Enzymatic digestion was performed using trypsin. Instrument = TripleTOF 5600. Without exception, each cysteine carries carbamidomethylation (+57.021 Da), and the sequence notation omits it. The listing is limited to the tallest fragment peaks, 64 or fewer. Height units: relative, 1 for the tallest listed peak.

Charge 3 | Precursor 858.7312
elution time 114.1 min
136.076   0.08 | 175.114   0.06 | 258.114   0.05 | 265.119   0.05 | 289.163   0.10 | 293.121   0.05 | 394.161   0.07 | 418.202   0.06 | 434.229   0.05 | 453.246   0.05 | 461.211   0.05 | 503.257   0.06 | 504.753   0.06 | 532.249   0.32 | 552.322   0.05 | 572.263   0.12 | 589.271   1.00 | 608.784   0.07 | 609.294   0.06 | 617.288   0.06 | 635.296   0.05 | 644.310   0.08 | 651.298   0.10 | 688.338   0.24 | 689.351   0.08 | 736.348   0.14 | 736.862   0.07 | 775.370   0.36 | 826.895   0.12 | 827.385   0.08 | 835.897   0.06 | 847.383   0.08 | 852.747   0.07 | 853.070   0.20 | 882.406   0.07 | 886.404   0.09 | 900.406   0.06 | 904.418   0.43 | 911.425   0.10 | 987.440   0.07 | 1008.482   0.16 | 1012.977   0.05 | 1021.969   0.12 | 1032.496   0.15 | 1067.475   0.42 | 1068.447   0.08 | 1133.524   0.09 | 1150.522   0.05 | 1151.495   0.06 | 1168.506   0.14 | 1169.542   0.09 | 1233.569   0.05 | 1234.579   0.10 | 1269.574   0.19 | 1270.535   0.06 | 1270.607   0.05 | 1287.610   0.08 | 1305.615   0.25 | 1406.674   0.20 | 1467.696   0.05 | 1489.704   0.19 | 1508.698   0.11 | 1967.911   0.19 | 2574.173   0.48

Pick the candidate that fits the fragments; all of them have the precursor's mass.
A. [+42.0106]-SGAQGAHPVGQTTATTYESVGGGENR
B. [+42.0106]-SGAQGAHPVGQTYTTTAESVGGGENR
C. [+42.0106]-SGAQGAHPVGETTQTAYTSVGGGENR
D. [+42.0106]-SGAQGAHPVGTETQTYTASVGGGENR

The answer is A. Ion matches (b and y): 19 for A, 12 for B, 10 for C and 10 for D.

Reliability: confident
Marked peaks: 136.08 Imm-Y; 258.11 y5-17^2; 265.12 internal-TY; 289.16 y2; 394.16 internal-TYE; 418.20 y3; 532.25 y5; 589.27 y6; 608.78 b13-18^2; 635.30 y12^2; 644.31 b14-18^2; 688.34 y7; 775.37 y8; 826.90 b17-18^2; 827.39 b17-17^2; 835.90 b17^2; 853.07 parent-17^3; 886.40 b10-18; 900.41 b18^2; 904.42 b10; 1012.98 b21-18^2; 1021.97 b21^2; 1032.50 b11; 1067.48 y10; 1133.52 b12; 1150.52 y11-18; 1151.50 y11-17; 1168.51 y11; 1234.58 b13; 1269.57 y12; 1287.61 b14-18; 1305.62 b14; 1406.67 b15; 1489.70 b16-18; 1967.91 b20-18; 2574.17 parent